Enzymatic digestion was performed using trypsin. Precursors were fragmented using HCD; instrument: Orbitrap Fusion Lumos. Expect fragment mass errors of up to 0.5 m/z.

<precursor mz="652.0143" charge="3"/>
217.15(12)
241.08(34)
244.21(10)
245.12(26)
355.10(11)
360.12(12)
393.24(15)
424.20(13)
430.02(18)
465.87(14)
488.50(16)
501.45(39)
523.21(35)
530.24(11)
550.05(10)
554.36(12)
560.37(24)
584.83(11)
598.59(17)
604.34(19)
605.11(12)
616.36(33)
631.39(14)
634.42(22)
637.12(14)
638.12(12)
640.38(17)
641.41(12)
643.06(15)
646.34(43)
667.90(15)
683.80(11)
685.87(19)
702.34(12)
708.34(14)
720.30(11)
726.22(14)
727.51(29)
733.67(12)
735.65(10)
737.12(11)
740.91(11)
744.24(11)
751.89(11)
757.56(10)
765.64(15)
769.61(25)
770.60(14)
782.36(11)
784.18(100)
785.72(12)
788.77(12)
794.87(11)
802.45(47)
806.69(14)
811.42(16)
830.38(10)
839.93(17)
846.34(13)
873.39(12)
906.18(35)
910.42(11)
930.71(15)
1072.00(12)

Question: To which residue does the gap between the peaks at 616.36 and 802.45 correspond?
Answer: The gap comes to 186.09. The residue that fits is tryptophan (W), residue mass 186.08.

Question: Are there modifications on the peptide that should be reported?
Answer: Yes. Mods: acetylation on the N-terminus.

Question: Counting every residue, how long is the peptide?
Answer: Its length is 17 residues.

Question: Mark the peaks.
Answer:
m/z 501.45: y5
m/z 616.36: y6 +D
m/z 802.45: y7 +W
m/z 465.87: y8++ +K
m/z 685.87: y12++
m/z 735.65: y13++ +V
m/z 784.18: y14++ +P
m/z 906.18: y16++ +DE
m/z 811.42: b7
m/z 727.51: b12++
m/z 241.08: b2-H2O
m/z 523.21: y9++ or y14+++
m/z 646.34: p-H2O+++

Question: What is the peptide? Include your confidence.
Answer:
* (+42.01)-TDEPVKVVNKWDGPTVK, probability 0.99